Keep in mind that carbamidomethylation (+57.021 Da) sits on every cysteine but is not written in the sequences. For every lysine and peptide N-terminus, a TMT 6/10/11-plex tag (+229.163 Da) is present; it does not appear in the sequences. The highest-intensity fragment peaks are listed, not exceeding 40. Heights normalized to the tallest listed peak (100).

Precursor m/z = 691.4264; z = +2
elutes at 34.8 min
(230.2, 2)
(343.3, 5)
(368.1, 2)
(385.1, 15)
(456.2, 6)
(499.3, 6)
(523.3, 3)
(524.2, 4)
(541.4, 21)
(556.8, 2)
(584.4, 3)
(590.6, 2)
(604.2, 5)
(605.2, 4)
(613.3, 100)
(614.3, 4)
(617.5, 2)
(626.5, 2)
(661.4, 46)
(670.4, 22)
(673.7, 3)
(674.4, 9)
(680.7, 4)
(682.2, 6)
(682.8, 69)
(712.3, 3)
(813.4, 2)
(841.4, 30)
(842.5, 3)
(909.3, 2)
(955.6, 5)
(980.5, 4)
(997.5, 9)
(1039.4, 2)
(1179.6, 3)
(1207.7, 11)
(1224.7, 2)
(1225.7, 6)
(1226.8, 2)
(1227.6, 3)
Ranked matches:
- LLQQERPIR | confident
Elemental formula: C58[13C]4H109N18[15N]O16; Monoisotopic mass: 1380.8404 Da; Precursor error: -1.6 ppm; Bonds covered: 7 of 8; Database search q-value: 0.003; Source protein: Fibrinogen beta chain (FGB, P02675); Protein positions: 116-124; Organism: Homo sapiens; Peptide ends: one end was not made by the enzyme; Residues whose order the peaks leave open: P7-I8
Interpreted peaks:
(230.2, 2) ?
(343.3, 5) b_1
(368.1, 2) ?
(385.1, 15) y_3
(456.2, 6) b_2
(499.3, 6) b_6++
(523.3, 3) y_4-H2O
(524.2, 4) ?
(541.4, 21) y_4
(556.8, 2) ?
(584.4, 3) b_3
(590.6, 2) ?
(604.2, 5) ?
(605.2, 4) ?
(613.3, 100) ?
(614.3, 4) ?
(617.5, 2) ?
(626.5, 2) ?
(661.4, 46) ?
(670.4, 22) y_5
(673.7, 3) ?
(674.4, 9) ?
(680.7, 4) ?
(682.2, 6) ?
(682.8, 69) precursor-H2O++
(712.3, 3) b_4
(813.4, 2) ?
(841.4, 30) b_5
(842.5, 3) b_5 13C
(909.3, 2) ?
(955.6, 5) ?
(980.5, 4) b_6-NH3
(997.5, 9) b_6
(1039.4, 2) ?
(1179.6, 3) ?
(1207.7, 11) b_8
(1224.7, 2) ?
(1225.7, 6) ?
(1226.8, 2) ?
(1227.6, 3) ?

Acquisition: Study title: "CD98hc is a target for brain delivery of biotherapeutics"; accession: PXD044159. The sample was prepared from Homo sapiens. Proteins were cut into peptides with trypsin. Peptides were fragmented with CID and the spectra were recorded on Orbitrap Fusion. Low-resolution MS/MS; allow 0.5 m/z on fragment masses.